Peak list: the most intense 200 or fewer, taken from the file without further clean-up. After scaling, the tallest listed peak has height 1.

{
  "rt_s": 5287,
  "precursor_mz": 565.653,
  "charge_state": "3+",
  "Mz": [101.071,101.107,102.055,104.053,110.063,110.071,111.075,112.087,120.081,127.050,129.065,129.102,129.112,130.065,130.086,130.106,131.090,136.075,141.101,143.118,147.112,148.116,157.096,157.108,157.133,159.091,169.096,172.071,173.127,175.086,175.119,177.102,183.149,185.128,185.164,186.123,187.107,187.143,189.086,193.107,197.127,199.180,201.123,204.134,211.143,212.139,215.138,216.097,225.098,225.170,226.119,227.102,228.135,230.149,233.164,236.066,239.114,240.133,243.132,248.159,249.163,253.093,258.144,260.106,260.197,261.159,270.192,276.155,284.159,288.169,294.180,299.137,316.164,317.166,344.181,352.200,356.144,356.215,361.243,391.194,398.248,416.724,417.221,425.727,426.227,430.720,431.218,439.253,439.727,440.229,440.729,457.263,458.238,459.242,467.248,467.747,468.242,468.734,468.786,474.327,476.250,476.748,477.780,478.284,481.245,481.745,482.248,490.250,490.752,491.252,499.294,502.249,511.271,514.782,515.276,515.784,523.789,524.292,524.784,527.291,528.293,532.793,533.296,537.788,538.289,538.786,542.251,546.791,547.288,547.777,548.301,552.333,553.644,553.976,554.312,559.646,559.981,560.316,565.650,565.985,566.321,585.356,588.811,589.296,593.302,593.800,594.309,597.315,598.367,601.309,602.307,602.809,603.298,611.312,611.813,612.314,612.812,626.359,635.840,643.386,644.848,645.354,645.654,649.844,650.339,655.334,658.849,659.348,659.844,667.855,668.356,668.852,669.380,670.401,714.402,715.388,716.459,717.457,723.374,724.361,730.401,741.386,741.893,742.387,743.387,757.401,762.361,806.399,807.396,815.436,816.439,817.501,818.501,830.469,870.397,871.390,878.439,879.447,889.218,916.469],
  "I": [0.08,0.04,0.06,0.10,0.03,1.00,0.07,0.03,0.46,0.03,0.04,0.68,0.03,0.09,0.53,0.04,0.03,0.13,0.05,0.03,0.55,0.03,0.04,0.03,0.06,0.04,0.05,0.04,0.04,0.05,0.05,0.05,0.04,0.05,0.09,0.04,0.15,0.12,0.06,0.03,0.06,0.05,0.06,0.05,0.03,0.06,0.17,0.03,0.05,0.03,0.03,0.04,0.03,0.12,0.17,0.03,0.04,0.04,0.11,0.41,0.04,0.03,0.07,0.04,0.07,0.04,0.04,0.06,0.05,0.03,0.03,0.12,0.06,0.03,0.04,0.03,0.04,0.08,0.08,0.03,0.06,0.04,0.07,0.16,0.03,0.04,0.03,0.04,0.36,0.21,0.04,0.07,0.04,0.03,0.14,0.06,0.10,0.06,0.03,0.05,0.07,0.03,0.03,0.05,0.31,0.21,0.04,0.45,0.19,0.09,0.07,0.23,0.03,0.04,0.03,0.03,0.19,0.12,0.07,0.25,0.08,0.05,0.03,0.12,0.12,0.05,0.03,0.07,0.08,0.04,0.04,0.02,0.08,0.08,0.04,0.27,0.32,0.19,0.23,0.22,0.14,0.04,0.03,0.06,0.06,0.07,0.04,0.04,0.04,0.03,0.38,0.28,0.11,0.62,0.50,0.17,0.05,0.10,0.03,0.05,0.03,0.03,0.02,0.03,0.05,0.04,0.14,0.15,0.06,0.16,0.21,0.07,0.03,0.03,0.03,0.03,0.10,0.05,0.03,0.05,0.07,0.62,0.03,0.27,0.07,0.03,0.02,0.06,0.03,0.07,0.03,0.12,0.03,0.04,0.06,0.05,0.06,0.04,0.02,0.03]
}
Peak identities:
147.112: y_1 +K
248.159: y_2 +T
361.243: y_3 +L
474.327: y_4 +L
716.459: y_6 +IE
817.501: y_7 +T
477.780: y_8^2 +H
270.192: b_2 +RL
398.248: b_3 +Q
527.291: b_4 +E
626.359: b_5 +V
741.386: b_6 +D
878.439: b_7 +H
439.727: b_7^2
490.250: b_8^2 +T
546.791: b_9^2 +I
611.312: b_10^2 +E
667.855: b_11^2 +L
129.102: y_1-18
130.086: y_1-17
230.149: y_2-18
585.356: y_5-18
723.374: b_6-18
724.361: b_6-17
430.720: b_7-18^2
481.245: b_8-18^2
537.788: b_9-18^2
602.307: b_10-18^2
658.849: b_11-18^2
715.388: b_12-18^2
129.112: a_1
499.294: a_4
598.367: a_5
559.646: parent-18^3
559.981: parent-17^3
565.650: parent^3
187.143: internal-TI-28
197.127: internal-TI-18
215.138: internal-TI
225.098: internal-DH-28
239.114: internal-HT
243.132: internal-IE
253.093: internal-DH
344.181: internal-TIE
356.215: internal-IEL
457.263: internal-TIEL
101.071: immonium Q
101.107: immonium K
102.055: immonium E
110.071: immonium H
112.087: immonium R-17
111.075: immonium H iso1
131.090: y_1-17 iso1
148.116: y_1 iso1
249.163: y_2 iso1
431.218: b_7-18^2 iso1
440.229: b_7^2 iso1
440.729: b_7^2 iso2
481.745: b_8-18^2 iso1
482.248: b_8-18^2 iso2
490.752: b_8^2 iso1
491.252: b_8^2 iso2
528.293: b_4 iso1
538.289: b_9-18^2 iso1
547.288: b_9^2 iso1
560.316: parent-17^3 iso1
565.985: parent^3 iso1
566.321: parent^3 iso2
602.809: b_10-18^2 iso1
611.813: b_10^2 iso1
612.314: b_10^2 iso2
612.812: b_10^2 iso3
659.348: b_11-18^2 iso1
659.844: b_11-18^2 iso2
668.356: b_11^2 iso1
668.852: b_11^2 iso2
717.457: y_6 iso1
742.387: b_6 iso1
743.387: b_6 iso2
818.501: y_7 iso1
879.447: b_7 iso1
First choice: RLQEVDHTIELLTK (prob. 99%)
PTMs: none | Theoretical neutral mass: 1693.9363 Da | Explained intensity: 66% | Source protein: Large ribosomal subunit protein mL60 (DASC09_055050, A0AAV5QUI0)

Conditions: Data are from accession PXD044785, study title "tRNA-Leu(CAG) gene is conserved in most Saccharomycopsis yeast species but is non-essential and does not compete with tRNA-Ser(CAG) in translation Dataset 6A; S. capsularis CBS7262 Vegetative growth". This one is from Saccharomycopsis capsularis. Experimental condition: strain: CBS7262; material: cells; time: vegetative growth, 3 days; medium: YPD agar. enzyme=trypsin. Tandem mass spectra were obtained on Q Exactive by means of HCD fragmentation.